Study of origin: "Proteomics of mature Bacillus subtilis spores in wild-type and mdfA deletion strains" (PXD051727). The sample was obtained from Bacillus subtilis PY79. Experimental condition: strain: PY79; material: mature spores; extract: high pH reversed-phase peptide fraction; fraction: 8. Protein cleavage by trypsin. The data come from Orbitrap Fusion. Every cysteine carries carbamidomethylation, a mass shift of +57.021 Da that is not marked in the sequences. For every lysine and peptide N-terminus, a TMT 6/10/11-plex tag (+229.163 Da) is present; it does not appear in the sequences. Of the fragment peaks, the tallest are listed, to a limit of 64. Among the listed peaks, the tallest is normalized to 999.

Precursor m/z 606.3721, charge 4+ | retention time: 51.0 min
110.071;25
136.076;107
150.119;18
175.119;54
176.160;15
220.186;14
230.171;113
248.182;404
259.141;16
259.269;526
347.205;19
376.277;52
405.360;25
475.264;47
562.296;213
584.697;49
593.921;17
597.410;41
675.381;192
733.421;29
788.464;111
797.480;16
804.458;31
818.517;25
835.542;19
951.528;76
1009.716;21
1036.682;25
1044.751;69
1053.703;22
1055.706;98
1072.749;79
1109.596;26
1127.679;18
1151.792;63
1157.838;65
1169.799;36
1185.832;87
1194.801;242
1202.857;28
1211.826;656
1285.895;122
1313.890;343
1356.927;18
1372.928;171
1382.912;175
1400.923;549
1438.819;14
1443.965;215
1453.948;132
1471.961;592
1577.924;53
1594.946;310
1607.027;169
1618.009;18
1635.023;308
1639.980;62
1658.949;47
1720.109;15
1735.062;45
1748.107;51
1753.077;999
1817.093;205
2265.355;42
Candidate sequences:
#1 KKGALQSAYLLSQATR - 99%
Modified residues: only the fixed ones
Elemental formula: C100[13C]12H191N26[15N]3O29
Calculated monoisotopic mass: 2421.4676 Da
Share of listed intensity explained: 49%
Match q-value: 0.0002
Ion assignments:
110.071;25 unassigned
136.076;107 Imm-Y
150.119;18 unassigned
175.119;54 y1
176.160;15 unassigned
220.186;14 unassigned
230.171;113 cleaved tag
248.182;404 unassigned
259.141;16 y2-NH3
259.269;526 unassigned
347.205;19 y3
376.277;52 unassigned
405.360;25 unassigned
475.264;47 y4
562.296;213 y5
584.697;49 unassigned
593.921;17 unassigned
597.410;41 unassigned
675.381;192 y6
733.421;29 unassigned
788.464;111 y7
797.480;16 unassigned
804.458;31 unassigned
818.517;25 unassigned
835.542;19 unassigned
951.528;76 y8
1009.716;21 unassigned
1036.682;25 unassigned
1044.751;69 a4
1053.703;22 unassigned
1055.706;98 unassigned
1072.749;79 b4
1109.596;26 y10
1127.679;18 unassigned
1151.792;63 unassigned
1157.838;65 a5
1169.799;36 unassigned
1185.832;87 b5
1194.801;242 unassigned
1202.857;28 unassigned
1211.826;656 unassigned
1285.895;122 a6
1313.890;343 b6
1356.927;18 unassigned
1372.928;171 a7
1382.912;175 b7-H2O
1400.923;549 b7
1438.819;14 unassigned
1443.965;215 a8
1453.948;132 b8-H2O
1471.961;592 b8
1577.924;53 unassigned
1594.946;310 unassigned
1607.027;169 a9
1618.009;18 b9-NH3
1635.023;308 b9
1639.980;62 unassigned
1658.949;47 unassigned
1720.109;15 a10
1735.062;45 unassigned
1748.107;51 b10
1753.077;999 unassigned
1817.093;205 unassigned
2265.355;42 unassigned